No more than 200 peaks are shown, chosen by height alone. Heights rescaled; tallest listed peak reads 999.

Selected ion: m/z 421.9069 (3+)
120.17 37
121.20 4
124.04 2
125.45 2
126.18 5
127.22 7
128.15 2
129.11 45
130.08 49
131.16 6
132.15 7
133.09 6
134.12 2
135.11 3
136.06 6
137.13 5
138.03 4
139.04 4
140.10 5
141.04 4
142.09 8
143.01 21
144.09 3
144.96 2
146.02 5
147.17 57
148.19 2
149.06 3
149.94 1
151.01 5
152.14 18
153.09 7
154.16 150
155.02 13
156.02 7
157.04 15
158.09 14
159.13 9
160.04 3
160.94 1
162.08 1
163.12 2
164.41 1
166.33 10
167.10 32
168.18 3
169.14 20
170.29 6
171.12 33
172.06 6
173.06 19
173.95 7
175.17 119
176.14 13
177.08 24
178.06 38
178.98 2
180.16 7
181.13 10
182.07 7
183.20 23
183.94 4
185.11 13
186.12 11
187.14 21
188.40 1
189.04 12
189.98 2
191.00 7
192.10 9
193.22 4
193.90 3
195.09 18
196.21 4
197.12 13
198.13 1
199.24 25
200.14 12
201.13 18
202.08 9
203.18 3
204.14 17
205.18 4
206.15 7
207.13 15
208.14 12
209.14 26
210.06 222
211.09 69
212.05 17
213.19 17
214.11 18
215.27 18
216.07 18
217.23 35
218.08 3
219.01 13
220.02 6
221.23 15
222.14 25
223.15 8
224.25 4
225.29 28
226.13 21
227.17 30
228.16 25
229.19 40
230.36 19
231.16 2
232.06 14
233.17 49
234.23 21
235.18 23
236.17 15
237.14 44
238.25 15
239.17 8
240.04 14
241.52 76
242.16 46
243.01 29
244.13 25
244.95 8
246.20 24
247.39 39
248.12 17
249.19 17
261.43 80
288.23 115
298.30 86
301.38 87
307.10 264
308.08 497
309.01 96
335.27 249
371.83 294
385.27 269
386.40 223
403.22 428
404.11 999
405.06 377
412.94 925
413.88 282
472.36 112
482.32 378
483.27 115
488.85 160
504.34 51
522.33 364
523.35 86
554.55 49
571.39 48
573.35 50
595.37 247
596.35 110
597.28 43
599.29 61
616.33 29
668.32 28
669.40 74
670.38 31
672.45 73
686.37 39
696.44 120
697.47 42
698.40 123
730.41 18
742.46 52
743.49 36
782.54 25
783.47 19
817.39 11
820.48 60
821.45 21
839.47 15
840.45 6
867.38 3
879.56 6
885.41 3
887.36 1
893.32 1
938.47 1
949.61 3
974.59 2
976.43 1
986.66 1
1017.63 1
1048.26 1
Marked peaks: 175.17 y1, 288.23 y2, 482.32 y3, 595.37 y4, 298.30 y4++, 742.46 y5, 371.83 y5++, 385.27 b3, 522.33 b4, 669.40 b5, 335.27 b5++, 782.54 b6, 504.34 b4-H2O, 129.11 a1, 261.43 b4++ or b6+++, 488.85 b7++ or y7-H2O++, 120.17 imm(F), 483.27 y3 13C, 523.35 b4 13C, 596.35 y4 13C, 670.38 b5 13C
Suggested sequence: RLDHFIH[Carbamidomethyl]LR (confidence 0.75); else other (confidence 0.25)
Precursor neutral mass: 1262.699 Da

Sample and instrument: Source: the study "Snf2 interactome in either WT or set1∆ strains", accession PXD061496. The sample was obtained from Saccharomyces cerevisiae. Recorded for this sample: material: Snf2-GFP affinity purification; extract: GFP nanobody pull-down, in-gel trypsin digest. Enzyme used for proteolysis: trypsin. Data were collected on Orbitrap Fusion. Expect fragment mass errors of up to 0.5 m/z.